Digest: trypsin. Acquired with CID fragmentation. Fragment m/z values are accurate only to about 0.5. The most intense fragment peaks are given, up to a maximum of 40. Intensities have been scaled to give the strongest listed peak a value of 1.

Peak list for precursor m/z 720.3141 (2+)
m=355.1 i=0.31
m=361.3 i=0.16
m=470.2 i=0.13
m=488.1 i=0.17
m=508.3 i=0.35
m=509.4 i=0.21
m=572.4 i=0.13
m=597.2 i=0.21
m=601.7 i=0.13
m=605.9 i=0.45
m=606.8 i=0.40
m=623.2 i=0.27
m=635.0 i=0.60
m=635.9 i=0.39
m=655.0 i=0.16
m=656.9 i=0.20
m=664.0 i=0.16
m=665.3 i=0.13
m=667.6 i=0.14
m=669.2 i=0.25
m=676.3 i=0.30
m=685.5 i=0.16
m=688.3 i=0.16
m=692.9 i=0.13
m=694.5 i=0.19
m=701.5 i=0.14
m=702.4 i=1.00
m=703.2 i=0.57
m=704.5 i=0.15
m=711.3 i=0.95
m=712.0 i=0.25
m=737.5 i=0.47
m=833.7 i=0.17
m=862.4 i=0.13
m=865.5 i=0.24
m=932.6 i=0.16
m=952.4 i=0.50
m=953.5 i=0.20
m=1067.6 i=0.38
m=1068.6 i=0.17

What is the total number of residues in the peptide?
12 residues long.

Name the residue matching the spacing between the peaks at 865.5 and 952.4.
With a residue mass of 87.0, serine (S) matches the gap of 86.9.

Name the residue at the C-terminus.
It is arginine (R).

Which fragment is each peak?
| m/z | ion |
|---|---|
| 361.3 | y2 +WR |
| 508.3 | y3 +F |
| 623.2 | y4 +D |
| 737.5 | y5 +N |
| 865.5 | y6 +Q |
| 952.4 | y7 +S |
| 1067.6 | y8 +D |
| 664.0 | y11^2 +DGS |
| 488.1 | b5 |
| 932.6 | b9 |
| 355.1 | b4-18 |
| 470.2 | b5-18 |
| 711.3 | parent-18^2 |
| 953.5 | y7+i |
| 1068.6 | y8+i |

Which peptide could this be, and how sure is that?
#1 LDGSDSQNDFWR	high, 99%